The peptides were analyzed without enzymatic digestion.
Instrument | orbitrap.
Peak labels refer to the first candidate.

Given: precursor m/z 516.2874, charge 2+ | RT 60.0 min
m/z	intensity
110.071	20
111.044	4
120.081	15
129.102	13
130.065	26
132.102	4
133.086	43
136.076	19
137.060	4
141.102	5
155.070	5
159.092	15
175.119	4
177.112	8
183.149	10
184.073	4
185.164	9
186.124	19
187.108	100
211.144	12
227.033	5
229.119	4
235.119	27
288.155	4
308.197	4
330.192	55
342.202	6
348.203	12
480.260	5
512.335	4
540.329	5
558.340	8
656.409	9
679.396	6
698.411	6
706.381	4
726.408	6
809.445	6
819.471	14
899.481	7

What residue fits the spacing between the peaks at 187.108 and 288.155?
That is a gap of 101.047, so it matches threonine (T) (residue mass 101.048).

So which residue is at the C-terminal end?
A, that is, alanine.

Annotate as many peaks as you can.
187.11 y2, 330.19 b3-H2O, 235.12 b2, 110.07 H immonium, 159.09 W immonium, 211.14 internal PL, 348.20 b3, 183.15 internal PL-CO, 558.34 b5, 726.41 b6-H2O, 540.33 b5-H2O, 308.20 internal PLP, 288.16 y3

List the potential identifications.
1) HPLPIWTPA (confidence 0.99)

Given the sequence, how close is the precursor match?
The calculated m/z comes out at 516.2873, for an error of +0.2 ppm.

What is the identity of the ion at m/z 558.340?
The peak at m/z 558.340 belongs to b5, i.e. the first 5 residues (HPLPI), charge 1+.

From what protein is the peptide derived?
Endoplasmic reticulum mannosyl-oligosaccharide 1,2-alpha-mannosidase (MAN1B1, Q9UKM7), residues 691 to 699.